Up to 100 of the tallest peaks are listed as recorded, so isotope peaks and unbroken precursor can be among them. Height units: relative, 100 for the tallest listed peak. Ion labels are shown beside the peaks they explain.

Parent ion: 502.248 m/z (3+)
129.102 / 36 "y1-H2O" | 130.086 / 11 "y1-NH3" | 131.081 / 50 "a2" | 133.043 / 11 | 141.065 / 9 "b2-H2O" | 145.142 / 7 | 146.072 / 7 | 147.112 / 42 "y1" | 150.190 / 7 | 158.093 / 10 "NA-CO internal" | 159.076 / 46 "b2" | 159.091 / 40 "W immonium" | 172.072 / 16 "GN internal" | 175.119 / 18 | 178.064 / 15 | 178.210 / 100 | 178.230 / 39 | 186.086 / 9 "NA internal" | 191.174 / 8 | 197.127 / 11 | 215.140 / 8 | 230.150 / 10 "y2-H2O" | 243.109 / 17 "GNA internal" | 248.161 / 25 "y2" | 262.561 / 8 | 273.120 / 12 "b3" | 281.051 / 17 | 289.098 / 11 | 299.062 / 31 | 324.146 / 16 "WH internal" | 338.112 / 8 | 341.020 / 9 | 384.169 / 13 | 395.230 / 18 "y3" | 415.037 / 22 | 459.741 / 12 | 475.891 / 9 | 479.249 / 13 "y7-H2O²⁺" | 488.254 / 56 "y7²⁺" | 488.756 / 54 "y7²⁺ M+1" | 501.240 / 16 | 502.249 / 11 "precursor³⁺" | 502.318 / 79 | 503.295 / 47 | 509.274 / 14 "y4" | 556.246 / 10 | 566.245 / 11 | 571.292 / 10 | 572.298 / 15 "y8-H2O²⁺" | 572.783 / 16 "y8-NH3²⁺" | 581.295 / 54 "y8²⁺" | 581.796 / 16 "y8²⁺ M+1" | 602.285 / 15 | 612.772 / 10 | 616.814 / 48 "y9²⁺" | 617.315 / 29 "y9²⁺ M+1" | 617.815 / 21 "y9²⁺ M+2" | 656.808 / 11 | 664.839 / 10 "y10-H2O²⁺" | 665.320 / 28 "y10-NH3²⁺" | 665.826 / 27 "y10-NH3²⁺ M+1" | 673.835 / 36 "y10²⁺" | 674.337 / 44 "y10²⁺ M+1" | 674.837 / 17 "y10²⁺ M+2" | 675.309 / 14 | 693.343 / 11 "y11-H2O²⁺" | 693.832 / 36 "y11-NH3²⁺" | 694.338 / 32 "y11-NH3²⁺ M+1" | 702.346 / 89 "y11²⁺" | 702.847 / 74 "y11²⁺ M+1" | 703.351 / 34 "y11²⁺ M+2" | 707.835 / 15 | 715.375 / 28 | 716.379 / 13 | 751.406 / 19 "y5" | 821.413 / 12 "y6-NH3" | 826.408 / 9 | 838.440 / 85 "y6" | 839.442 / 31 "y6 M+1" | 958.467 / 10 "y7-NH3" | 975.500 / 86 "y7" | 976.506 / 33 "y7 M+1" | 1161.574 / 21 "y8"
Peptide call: TGNAWHSK(gg)NFTK, 99%
Molecular formula: C66H97N21O20 | Theoretical neutral mass: 1503.7219 Da | Intensity explained: 69% | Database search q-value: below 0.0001 | Source protein: Poly [ADP-ribose] polymerase 1 (PARP1, P09874)

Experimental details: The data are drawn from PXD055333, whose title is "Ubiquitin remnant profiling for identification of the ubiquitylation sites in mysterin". Organism of origin: Homo sapiens. Recorded for this sample: strain: HEK293T; material: cells; genotype: mysterin RING finger and ATPase mutant (H4014N/K2426A/K2775A) overexpression; extract: K-ε-GG ubiquitin remnant peptide enrichment. Peptides were produced with trypsin as the protease. Precursors were fragmented using HCD; instrument: Orbitrap Fusion Lumos.